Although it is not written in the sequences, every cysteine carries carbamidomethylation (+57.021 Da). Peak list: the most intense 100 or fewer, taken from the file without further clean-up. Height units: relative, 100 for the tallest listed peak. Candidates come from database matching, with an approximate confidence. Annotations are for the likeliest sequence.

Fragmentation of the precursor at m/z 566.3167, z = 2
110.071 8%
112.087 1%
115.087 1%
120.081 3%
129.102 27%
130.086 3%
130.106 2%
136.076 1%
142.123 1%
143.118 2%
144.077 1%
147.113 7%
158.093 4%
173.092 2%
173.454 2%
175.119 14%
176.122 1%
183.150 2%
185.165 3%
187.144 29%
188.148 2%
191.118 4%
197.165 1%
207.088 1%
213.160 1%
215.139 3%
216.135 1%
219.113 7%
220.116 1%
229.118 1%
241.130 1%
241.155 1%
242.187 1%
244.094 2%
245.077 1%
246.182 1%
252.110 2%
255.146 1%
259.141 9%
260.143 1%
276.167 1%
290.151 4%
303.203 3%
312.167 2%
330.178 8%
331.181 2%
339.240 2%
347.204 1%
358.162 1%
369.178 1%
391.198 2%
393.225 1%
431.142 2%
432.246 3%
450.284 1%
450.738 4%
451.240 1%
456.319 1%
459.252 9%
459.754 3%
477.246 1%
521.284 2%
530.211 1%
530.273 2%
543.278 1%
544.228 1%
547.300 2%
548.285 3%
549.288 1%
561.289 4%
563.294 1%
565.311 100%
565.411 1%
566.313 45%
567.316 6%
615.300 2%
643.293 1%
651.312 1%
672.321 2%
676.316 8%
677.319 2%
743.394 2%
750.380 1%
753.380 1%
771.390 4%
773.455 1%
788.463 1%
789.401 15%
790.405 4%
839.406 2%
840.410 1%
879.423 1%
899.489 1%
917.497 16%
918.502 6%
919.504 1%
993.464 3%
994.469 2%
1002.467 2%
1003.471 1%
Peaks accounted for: 566.31 precursor++, 187.14 a2, 129.10 y1-H2O, 917.50 y8, 789.40 y7, 459.25 y8++, 676.32 y6, 147.11 y1, 918.50 y8 13C, 450.74 y8-NH3++, 790.41 y7 13C, 561.29 y5, 771.39 y7-H2O, 130.09 y1-NH3, 303.20 y3, 432.25 y4, 459.75 y8++ 13C, 215.14 b2, 188.15 a2 13C, 431.14 int. DEEG, 677.32 y6 13C, 130.11 y1-H2O 13C, 919.50 y8 13C2, 899.49 y8-H2O, 246.18 y2, 456.32 b4, 543.28 y5-H2O, 451.24 y8-NH3++ 13C, 358.16 int. LDE
Best match: TIKLDEEGVK
P(correct): 0.99
Lower-ranked matches: none
PTMs: none
Share of listed intensity explained: 45%
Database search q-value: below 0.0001
Protein's organism: Fusobacterium nucleatum
Precursor neutral mass: 1130.619 Da

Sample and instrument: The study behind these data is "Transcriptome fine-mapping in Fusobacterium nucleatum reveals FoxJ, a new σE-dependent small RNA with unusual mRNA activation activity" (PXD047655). Sample from Fusobacterium nucleatum subsp. nucleatum ATCC 23726. Protein digestion was performed with trypsin. MS2 spectra: HCD, acquired on Orbitrap Fusion.